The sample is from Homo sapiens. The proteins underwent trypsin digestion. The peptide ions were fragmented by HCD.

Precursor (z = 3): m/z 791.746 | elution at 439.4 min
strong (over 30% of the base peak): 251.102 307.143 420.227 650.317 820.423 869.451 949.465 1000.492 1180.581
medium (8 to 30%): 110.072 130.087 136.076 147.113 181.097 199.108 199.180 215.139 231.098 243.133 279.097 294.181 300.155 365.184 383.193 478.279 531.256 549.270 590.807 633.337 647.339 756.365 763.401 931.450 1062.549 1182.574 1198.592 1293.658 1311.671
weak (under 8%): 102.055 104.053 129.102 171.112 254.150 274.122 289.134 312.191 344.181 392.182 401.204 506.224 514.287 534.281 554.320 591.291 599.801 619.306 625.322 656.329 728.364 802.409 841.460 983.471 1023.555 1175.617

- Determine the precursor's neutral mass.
  2372.216 Da. Working: subtract the proton mass 1.00728 from the m/z, then multiply by 3.

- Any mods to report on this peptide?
  Yes, this peptide carries carbamidomethylation on C19.

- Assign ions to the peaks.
  102.055 is immonium E | 104.053 is immonium M | 110.072 is immonium H | 129.102 is y1-H2O | 130.087 is y1-NH3 | 136.076 is immonium Y | 147.113 is y1 | 171.112 is int GL | 181.097 is int PT-H2O | 199.108 is int PT | 215.139 is int TL | 231.098 is int TE | 243.133 is int LE | 251.102 is a2 | 274.122 is int LC(cam) | 279.097 is b2 | 289.134 is y2-H2O | 294.181 is int PTL-H2O | 300.155 is int LEG | 307.143 is y2 | 312.191 is int PTL | 344.181 is int LTE | 392.182 is b3 | 401.204 is int EGLT | 420.227 is y3 | 478.279 is int LNLH | 506.224 is b4 | 531.256 is y4-H2O | 549.270 is y4 | 554.320 is int PTLLE | 591.291 is b10-NH3^2+ | 599.801 is b10^2+ | 619.306 is b5 | 647.339 is b11-H2O^2+ | 650.317 is y5 | 756.365 is b6 | 763.401 is y6 | 802.409 is y7-H2O | 820.423 is y7 | 841.460 is a7 | 869.451 is b7 | 931.450 is y8-H2O | 949.465 is y8 | 983.471 is b8-NH3 | 1000.492 is b8 | 1062.549 is y9 | 1180.581 is b10-H2O | 1198.592 is b10 | 1293.658 is b11-H2O | 1311.671 is b11

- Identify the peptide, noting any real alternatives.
  DYLNLHIMPTLLEGLTELC(cam)K [99%]

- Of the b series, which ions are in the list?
  b2, b3, b4, b5, b6, b7, b8, b10 and b11.

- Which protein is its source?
  Nucleoside diphosphate kinase homolog 5 (NME5, P56597), residues 159 to 178.